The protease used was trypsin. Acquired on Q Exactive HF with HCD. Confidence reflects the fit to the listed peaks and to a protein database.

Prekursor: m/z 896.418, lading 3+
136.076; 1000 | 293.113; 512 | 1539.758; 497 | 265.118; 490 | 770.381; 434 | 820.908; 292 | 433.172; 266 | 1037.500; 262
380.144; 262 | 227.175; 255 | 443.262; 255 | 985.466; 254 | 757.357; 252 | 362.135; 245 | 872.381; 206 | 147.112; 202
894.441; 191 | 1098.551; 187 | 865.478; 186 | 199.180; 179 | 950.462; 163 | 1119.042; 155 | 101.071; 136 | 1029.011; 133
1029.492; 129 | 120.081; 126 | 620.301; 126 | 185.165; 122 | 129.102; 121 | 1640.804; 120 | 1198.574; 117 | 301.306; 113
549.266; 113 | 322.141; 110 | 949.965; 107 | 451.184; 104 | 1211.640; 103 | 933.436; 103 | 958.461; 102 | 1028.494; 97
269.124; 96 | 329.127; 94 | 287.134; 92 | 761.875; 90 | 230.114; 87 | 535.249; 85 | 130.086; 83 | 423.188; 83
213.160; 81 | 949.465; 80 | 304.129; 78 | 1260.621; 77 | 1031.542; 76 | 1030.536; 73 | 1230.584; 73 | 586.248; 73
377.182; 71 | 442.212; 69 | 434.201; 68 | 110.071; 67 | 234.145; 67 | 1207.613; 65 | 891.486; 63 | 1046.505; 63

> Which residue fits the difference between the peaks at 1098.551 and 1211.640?
The residue mass of leucine or isoleucine (L/I) is 113.084, which matches the gap of 113.089.

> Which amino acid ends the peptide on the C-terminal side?
K (lysine).

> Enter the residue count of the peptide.
The peptide is 24 residues long.

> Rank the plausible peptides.
YESAYGTQFTPCQLLLDHANNSSK
Estimated confidence: 99%

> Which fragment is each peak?
136.076 is Y immonium, 293.113 is b2, 1539.758 is y14, 265.118 is a2, 770.381 is y14(2+), 820.908 is y15(2+), 433.172 is b4-H2O, 1037.500 is y19(2+), 380.144 is b3, 227.175 is int LL, 985.466 is y9, 757.357 is y7, 362.135 is b3-H2O, 872.381 is y8, 147.112 is y1, 894.441 is y16(2+), 1098.551 is y10, 199.180 is int LL-CO, 950.462 is y17-NH3(2+) M+1, 1119.042 is y20(2+), 101.071 is Q immonium, 120.081 is F immonium, 620.301 is y6, 129.102 is y1-H2O, 1640.804 is y15, 549.266 is y5, 322.141 is int SAY, 949.965 is y17-NH3(2+), 451.184 is b4, 1211.640 is y11, 958.461 is y17(2+), 1028.494 is y19-H2O(2+), 269.124 is int GTQ-H2O, 329.127 is int PCQ, 287.134 is int GTQ, 761.875 is y14-NH3(2+), 230.114 is int TQ, 130.086 is y1-NH3, 423.188 is a4, 949.465 is y17-H2O(2+), 304.129 is int SAY-H2O, 377.182 is int TQF, 442.212 is int PCQL, 434.201 is int GTQF, 110.071 is H immonium, 234.145 is y2